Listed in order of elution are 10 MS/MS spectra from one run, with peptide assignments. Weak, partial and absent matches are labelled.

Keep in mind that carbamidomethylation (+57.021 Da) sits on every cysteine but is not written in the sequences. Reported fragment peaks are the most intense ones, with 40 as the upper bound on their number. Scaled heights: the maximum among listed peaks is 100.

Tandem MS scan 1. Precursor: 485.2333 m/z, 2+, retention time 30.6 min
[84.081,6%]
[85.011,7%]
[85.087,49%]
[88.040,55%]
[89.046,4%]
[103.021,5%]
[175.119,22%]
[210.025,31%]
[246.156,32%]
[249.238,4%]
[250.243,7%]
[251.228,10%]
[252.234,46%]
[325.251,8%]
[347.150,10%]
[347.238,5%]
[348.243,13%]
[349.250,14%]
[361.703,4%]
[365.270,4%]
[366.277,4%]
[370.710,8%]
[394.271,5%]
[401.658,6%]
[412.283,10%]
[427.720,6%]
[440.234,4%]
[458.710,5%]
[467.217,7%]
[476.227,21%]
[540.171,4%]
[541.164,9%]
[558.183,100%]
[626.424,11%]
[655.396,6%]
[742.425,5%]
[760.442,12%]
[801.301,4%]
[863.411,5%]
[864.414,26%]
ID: unassigned

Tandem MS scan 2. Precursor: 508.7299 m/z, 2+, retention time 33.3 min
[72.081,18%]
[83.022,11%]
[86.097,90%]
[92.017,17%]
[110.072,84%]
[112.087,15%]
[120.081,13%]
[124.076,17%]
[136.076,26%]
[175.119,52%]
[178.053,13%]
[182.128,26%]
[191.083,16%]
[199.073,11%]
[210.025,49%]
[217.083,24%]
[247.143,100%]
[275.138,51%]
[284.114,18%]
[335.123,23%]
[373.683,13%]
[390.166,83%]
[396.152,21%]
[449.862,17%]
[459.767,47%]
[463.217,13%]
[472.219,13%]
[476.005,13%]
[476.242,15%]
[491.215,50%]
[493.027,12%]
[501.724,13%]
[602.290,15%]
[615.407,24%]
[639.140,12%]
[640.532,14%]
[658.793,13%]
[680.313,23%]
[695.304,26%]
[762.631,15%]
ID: unassigned

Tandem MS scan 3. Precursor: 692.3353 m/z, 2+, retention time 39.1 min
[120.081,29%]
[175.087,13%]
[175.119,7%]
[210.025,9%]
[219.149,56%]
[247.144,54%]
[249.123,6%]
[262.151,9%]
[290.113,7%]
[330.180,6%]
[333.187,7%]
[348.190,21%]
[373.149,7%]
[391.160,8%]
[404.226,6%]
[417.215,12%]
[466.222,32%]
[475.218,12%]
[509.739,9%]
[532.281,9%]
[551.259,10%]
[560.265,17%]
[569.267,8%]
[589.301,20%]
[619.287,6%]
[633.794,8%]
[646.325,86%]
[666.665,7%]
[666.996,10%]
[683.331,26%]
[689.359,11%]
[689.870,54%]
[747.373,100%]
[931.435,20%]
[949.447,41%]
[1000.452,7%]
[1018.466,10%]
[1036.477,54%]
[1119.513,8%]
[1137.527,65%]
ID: none found

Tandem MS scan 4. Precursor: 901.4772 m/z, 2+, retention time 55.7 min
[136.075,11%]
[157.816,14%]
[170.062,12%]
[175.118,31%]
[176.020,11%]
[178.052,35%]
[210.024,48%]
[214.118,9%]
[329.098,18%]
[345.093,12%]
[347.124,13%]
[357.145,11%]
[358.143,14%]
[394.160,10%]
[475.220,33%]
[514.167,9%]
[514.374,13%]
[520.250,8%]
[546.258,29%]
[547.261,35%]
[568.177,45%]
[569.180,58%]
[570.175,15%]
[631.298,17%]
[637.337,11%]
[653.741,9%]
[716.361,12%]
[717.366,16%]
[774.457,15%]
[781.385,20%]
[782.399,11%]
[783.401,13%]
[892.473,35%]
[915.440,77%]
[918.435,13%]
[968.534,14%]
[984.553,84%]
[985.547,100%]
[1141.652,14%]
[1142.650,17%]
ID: unidentified

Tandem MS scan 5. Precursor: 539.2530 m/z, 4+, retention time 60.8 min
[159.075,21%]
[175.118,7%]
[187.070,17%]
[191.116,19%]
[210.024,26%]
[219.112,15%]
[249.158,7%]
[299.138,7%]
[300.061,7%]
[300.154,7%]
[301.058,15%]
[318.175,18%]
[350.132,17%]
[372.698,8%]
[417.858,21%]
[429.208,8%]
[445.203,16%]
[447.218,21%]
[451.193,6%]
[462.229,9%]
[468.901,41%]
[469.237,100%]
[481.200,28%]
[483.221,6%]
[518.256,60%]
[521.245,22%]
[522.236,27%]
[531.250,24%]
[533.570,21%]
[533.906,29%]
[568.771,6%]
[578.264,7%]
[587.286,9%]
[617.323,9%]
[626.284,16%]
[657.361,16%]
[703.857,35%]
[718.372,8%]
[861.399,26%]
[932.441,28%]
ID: unidentified

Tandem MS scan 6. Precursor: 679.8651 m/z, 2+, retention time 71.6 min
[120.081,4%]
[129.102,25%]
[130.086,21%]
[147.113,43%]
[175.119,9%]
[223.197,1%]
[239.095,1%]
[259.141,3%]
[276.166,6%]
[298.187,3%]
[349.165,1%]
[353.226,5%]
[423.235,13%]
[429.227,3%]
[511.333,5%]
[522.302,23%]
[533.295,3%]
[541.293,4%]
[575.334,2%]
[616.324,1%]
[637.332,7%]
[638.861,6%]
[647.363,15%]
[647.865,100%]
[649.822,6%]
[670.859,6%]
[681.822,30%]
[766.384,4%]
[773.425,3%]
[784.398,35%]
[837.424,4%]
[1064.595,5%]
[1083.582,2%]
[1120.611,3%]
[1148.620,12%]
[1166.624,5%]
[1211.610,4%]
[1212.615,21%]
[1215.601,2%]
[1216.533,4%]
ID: unidentified

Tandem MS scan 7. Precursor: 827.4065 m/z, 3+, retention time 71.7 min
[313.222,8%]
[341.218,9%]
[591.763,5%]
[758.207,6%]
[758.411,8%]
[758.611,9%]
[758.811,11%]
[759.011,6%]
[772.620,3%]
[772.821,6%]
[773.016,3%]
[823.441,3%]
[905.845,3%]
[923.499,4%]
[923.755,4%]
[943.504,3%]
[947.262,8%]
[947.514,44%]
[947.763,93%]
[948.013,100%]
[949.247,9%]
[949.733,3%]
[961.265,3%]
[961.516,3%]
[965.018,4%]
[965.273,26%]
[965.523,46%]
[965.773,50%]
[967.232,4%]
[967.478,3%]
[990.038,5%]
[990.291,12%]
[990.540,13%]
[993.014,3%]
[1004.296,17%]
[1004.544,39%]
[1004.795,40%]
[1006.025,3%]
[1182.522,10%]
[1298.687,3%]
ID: unknown

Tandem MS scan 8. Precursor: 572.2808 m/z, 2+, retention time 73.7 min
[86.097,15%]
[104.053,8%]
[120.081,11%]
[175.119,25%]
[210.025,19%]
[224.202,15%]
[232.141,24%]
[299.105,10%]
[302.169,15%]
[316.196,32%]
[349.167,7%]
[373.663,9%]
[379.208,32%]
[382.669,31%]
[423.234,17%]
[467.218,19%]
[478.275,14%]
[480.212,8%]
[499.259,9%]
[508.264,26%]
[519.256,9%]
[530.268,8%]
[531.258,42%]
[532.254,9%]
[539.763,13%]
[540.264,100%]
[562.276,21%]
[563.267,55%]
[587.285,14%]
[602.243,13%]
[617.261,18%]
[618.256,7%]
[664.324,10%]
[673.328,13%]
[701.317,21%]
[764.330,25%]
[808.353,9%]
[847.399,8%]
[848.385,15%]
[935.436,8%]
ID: no confident match

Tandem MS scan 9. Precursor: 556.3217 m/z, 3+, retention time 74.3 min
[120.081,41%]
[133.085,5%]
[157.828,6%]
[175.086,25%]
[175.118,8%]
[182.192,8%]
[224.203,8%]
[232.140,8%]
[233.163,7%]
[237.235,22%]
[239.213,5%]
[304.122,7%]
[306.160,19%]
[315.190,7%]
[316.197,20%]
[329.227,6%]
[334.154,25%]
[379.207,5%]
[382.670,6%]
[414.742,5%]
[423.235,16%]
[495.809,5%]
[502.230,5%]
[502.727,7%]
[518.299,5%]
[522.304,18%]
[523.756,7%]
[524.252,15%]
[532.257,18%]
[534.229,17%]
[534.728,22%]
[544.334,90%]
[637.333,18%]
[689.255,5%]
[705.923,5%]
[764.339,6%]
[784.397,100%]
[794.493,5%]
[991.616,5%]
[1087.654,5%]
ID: FWFVPPVVQGHLIK, tentative, 50%
Peak identities: [(120.081, "imm(F)"), (306.160, "a2"), (334.154, "b2"), (495.809, "y9++"), (544.334, "y10++"), (794.493, "y7"), (1087.654, "y10")]

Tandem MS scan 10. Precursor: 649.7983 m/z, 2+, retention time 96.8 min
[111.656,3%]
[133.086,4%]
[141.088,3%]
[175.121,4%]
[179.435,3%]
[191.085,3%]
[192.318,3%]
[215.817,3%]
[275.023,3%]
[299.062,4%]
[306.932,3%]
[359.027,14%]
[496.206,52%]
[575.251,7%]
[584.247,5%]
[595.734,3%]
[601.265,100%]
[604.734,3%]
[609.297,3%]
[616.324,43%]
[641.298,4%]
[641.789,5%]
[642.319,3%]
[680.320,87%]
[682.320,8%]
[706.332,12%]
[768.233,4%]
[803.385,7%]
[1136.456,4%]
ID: no reliable match

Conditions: The sample was taken from Synechocystis sp. PCC 6803 substr. GT-S. Sample details: treatment: BS3 chemical cross-linking. The enzyme used for digestion was trypsin. Acquired on Q Exactive HF.